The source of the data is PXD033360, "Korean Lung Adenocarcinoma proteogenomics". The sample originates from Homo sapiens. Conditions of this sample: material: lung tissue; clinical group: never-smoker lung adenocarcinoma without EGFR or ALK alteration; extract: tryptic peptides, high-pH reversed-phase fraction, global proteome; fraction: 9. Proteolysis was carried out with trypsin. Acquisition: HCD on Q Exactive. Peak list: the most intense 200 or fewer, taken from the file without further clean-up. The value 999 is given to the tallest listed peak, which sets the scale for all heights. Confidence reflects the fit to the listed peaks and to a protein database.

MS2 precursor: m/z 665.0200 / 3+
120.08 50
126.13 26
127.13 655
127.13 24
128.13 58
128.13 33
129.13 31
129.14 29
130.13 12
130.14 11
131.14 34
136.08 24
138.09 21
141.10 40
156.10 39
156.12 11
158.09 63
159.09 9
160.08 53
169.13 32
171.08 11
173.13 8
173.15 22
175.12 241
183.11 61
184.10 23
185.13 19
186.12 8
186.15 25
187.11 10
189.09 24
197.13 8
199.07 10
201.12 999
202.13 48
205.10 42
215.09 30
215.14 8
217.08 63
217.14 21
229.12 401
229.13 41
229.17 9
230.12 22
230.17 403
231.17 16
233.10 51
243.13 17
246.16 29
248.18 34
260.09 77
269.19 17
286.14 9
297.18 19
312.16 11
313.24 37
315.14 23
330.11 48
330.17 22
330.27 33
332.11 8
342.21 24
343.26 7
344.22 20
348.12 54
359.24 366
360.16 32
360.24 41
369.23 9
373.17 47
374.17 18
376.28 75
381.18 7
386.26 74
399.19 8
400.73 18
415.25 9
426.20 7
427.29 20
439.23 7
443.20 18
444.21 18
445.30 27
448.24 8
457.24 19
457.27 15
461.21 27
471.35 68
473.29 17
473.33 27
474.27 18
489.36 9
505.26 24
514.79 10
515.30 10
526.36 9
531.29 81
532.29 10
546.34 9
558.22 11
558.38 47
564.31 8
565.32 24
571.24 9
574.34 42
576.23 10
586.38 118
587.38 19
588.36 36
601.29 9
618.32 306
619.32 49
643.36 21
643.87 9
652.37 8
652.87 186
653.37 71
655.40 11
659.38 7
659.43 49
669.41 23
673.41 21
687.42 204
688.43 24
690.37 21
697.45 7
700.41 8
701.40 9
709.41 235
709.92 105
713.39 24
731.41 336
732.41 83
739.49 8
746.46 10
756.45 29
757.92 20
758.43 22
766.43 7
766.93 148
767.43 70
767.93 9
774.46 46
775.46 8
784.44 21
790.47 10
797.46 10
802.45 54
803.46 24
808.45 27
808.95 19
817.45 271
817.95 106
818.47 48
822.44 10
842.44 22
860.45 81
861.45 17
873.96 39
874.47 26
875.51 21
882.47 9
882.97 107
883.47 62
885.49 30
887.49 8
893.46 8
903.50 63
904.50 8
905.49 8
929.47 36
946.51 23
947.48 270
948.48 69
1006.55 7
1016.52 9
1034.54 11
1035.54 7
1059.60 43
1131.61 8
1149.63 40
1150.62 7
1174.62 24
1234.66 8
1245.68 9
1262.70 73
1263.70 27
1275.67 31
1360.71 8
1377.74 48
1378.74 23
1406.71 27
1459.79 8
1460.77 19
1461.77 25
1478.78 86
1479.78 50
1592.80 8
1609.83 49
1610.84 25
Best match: DLMTDLK(tmt)SEISGDLAR - 99%
Molecular formula: C81[13C]4H146N21[15N]O30S; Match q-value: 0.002; Neutral mass: 1992.038 Da; Order not fixed by the main ion series: D1-L2
Assigned peaks:
m/z 126.13: reporter
m/z 127.13: reporter
m/z 127.13: reporter
m/z 128.13: reporter
m/z 128.13: reporter
m/z 129.13: reporter
m/z 129.14: reporter
m/z 130.13: reporter
m/z 130.14: reporter
m/z 131.14: reporter
m/z 158.09: y_1-NH3
m/z 175.12: y_1
m/z 185.13: int. LA
m/z 189.09: int. TD-CO
m/z 199.07: int. TD-H2O
m/z 201.12: a_2
m/z 202.13: a_2+i
m/z 205.10: int. MT-CO
m/z 215.09: int. MT-H2O
m/z 215.14: int. EI-CO
m/z 217.08: int. TD
m/z 229.12: b_2
m/z 229.13: y_2-NH3
m/z 230.12: b_2+i
m/z 230.17: whole tag
m/z 231.17: whole tag+i
m/z 233.10: int. MT
m/z 243.13: int. EI
m/z 246.16: y_2
m/z 260.09: int. SGD
m/z 286.14: int. GDL
m/z 312.16: int. TDL-H2O
m/z 330.11: int. MTD-H2O
m/z 330.17: int. TDL
m/z 342.21: y_3-NH3
m/z 348.12: int. MTD
m/z 359.24: y_3
m/z 360.16: b_3
m/z 360.24: y_3+i
m/z 373.17: int. ISGD
m/z 374.17: int. ISGD+i
m/z 427.29: int. K(tmt)S-H2O
m/z 443.20: b_4-H2O
m/z 445.30: int. K(tmt)S
m/z 457.24: y_4-NH3
m/z 461.21: b_4
m/z 471.35: int. LK(tmt)
m/z 474.27: y_4
m/z 514.79: b_7-H2O^2
m/z 531.29: y_5
m/z 532.29: y_5+i
m/z 558.22: b_5-H2O
m/z 558.38: int. LK(tmt)S
m/z 574.34: int. K(tmt)SE
m/z 576.23: b_5
m/z 586.38: int. DLK(tmt)
m/z 587.38: int. DLK(tmt)+i
m/z 601.29: y_6-NH3
m/z 618.32: y_6
m/z 619.32: y_6+i
m/z 652.87: y_10^2
m/z 653.37: y_10^2+i
m/z 673.41: int. DLK(tmt)S
m/z 687.42: int. TDLK(tmt)
m/z 688.43: int. TDLK(tmt)+i
m/z 700.41: y_11-H2O^2
m/z 709.41: y_11^2
m/z 709.92: y_11^2+i
m/z 713.39: y_7-H2O
m/z 731.41: y_7
m/z 732.41: y_7+i
m/z 757.92: y_12-H2O^2
m/z 758.43: y_12-H2O^2+i
m/z 766.93: y_12^2
m/z 767.43: y_12^2+i
m/z 767.93: y_12^2+2i
m/z 808.45: y_13-H2O^2
m/z 808.95: y_13-H2O^2+i
m/z 817.45: y_13^2
m/z 817.95: y_13^2+i
m/z 842.44: y_8-H2O
m/z 860.45: y_8
m/z 861.45: y_8+i
m/z 873.96: y_14-H2O^2
m/z 874.47: y_14-H2O^2+i
m/z 882.97: y_14^2
m/z 883.47: y_14^2+i
m/z 929.47: y_9-H2O
m/z 947.48: y_9
m/z 948.48: y_9+i